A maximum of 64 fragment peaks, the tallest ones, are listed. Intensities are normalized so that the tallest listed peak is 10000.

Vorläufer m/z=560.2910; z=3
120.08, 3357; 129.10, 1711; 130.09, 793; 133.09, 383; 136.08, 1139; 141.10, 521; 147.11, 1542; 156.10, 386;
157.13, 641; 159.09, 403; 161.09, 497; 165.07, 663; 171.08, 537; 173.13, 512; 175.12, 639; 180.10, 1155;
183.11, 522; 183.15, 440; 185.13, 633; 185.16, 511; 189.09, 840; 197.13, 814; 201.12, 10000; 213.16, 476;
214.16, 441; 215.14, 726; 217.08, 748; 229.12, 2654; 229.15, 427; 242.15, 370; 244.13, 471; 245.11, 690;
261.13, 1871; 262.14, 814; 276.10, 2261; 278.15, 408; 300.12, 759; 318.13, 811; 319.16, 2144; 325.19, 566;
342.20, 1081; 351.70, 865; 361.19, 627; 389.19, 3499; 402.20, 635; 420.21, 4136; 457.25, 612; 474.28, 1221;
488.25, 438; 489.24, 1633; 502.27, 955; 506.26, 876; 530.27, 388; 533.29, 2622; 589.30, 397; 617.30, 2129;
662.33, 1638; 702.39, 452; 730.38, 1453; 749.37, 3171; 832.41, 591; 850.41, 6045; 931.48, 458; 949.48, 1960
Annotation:
* 147.11 = y1
* 262.14 = y2
* 319.16 = y3
* 420.21 = y4
* 533.29 = y5
* 662.33 = y6
* 749.37 = y7
* 850.41 = y8
* 949.48 = y9
* 229.12 = b2
* 342.20 = b3
* 489.24 = b4
* 617.30 = b5
* 730.38 = b6
* 129.10 = y1-H2O
* 130.09 = y1-NH3
* 244.13 = y2-H2O
* 245.11 = y2-NH3
* 832.41 = y8-H2O
* 931.48 = y9-H2O
* 201.12 = a2
* 589.30 = a5
* 702.39 = a6
* 161.09 = internal TS-CO
* 171.08 = internal TS-H2O
* 185.16 = internal IV-CO
* 189.09 = internal TS
* 197.13 = internal IT-H2O
* 213.16 = internal IV
* 214.16 = internal QI-CO
* 215.14 = internal IT
* 217.08 = internal SE
* 242.15 = internal QI
* 261.13 = internal IM(ox)
* 276.10 = internal M(ox)Q
* 300.12 = internal TSE-H2O
* 318.13 = internal TSE
* 389.19 = internal IM(ox)Q
* 502.27 = internal IIM(ox)Q
Peptide call: DIIM(ox)QIVTSEITGDK, probability 99%
Chemical formula: C71H123N17O27S; Monoisotopic mass: 1677.8495 Da; Precursor error: +1.0 ppm; Share of listed intensity explained: 78%; Backbone bonds with an ion: 13 of 14; Source protein: 60S ribosomal protein L5 (RPL5, A0ABP0DZB0); Position in protein: 59-73; Residues the ladder does not order: D1-I2

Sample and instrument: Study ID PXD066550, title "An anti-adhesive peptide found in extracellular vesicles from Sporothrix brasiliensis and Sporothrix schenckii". Sample from Sporothrix sp. Protease: trypsin. Mass spectrometer Orbitrap Exploris 480, fragmentation HCD.